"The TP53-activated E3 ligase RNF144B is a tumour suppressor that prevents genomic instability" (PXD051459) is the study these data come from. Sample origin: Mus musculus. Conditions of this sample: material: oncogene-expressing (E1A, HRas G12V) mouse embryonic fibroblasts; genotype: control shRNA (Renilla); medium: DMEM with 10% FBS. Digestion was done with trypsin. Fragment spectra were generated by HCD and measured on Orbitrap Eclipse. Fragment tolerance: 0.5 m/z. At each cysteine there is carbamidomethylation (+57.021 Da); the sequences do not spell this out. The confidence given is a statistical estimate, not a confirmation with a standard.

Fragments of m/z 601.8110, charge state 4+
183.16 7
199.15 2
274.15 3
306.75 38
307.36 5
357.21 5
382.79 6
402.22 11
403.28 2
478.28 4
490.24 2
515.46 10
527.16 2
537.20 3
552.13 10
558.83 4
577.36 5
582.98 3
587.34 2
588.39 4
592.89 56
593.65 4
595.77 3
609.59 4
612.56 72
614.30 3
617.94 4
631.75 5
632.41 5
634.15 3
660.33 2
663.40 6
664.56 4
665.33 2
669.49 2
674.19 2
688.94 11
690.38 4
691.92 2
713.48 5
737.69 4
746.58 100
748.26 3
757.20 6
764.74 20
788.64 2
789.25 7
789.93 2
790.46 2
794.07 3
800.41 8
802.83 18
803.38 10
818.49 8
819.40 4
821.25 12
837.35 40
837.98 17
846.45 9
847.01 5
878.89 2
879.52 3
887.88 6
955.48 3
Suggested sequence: RFSVSLQHFCGGDLSTPIQVR, 0.99
PTMs: only the fixed ones
Formula: C105H166N32O31S
Theoretical neutral mass: 2403.2117 Da
Matched intensity: 57%
Backbone bonds with an ion: 14 of 20
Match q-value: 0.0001
Species: Mus musculus
Observed mass: 2403.215 Da
Peaks accounted for:
  274.15 y2
  306.75 y5(2+)
  402.22 y3
  403.28 y3 13C
  490.24 b4
  515.46 y4
  552.13 b9(2+)
  577.36 b5
  612.56 y5
  688.94 b12(2+)
  690.38 b6
  713.48 y6
  746.58 b13(2+)
  802.83 b14(2+)
  818.49 b7
  819.40 b7 13C
  837.35 b15-H2O(2+)
  846.45 b15(2+)
  955.48 b8